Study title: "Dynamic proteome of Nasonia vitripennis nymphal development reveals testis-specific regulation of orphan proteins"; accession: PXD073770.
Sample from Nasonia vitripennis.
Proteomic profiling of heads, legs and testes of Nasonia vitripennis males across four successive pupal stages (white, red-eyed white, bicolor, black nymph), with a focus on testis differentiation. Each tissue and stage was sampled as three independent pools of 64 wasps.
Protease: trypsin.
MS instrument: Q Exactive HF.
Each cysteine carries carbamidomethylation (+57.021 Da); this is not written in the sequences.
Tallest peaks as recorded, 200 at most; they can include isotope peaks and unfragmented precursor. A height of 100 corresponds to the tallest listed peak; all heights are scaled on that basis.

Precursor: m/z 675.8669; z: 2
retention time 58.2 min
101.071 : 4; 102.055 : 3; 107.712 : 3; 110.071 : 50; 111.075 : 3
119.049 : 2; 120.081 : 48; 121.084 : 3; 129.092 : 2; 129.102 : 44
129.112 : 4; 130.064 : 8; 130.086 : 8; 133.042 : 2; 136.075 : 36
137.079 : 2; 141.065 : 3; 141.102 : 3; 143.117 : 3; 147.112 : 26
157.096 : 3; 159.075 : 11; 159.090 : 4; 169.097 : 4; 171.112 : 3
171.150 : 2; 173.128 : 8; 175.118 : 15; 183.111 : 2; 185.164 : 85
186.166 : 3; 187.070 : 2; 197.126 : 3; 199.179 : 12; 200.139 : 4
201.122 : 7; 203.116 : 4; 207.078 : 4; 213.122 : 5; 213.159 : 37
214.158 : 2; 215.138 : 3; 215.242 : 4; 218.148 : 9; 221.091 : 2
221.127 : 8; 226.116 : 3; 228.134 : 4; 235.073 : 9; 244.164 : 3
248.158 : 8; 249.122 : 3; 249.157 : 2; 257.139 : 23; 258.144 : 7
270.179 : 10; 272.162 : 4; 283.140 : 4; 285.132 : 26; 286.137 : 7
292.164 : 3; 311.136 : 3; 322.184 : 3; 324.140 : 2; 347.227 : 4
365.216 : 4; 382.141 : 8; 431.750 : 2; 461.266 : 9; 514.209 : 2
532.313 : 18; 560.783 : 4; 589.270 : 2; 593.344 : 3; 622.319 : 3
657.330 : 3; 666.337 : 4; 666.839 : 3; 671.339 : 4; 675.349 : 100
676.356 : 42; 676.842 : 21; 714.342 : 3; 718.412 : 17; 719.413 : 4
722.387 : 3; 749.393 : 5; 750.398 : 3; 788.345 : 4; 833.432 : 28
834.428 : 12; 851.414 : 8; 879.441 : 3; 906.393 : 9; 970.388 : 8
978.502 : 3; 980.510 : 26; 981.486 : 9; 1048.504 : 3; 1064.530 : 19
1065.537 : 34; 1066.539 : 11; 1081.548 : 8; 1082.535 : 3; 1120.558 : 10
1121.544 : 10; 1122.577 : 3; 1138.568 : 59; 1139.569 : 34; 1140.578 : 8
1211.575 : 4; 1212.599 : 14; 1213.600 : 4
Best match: VLGTFDSVANTVK - 0.99
Formula: C60H99N15O20; Precursor error: +0.1 ppm; Measured neutral mass: 1349.719 Da
Ions assigned: 147.112 y1 | 347.227 y3 | 461.266 y4 | 532.313 y5 | 718.412 y7 | 833.432 y8 | 980.510 y9 | 1081.548 y10 | 1138.568 y11 | 213.159 b2 | 270.179 b3 | 129.102 y1-H2O | 130.086 y1-NH3 | 1064.530 y10-NH3 | 1120.558 y11-H2O | 1121.544 y11-NH3 | 560.783 y11-H2O^2 | 185.164 a2 | 141.065 GT-H2O internal | 143.117 LG-CO internal | 159.075 GT internal | 171.112 LG internal | 173.128 TV-CO internal | 183.111 TV-H2O internal | 201.122 TV internal | 221.127 TF-CO internal | 249.122 TF internal | 258.144 SVA internal | 272.162 LGT internal | 120.081 imm(F) | 121.084 imm(F) iso1 | 186.166 a2 iso1 | 719.413 y7 iso1 | 834.428 y8 iso1 | 1139.569 y11 iso1 | 1140.578 y11 iso2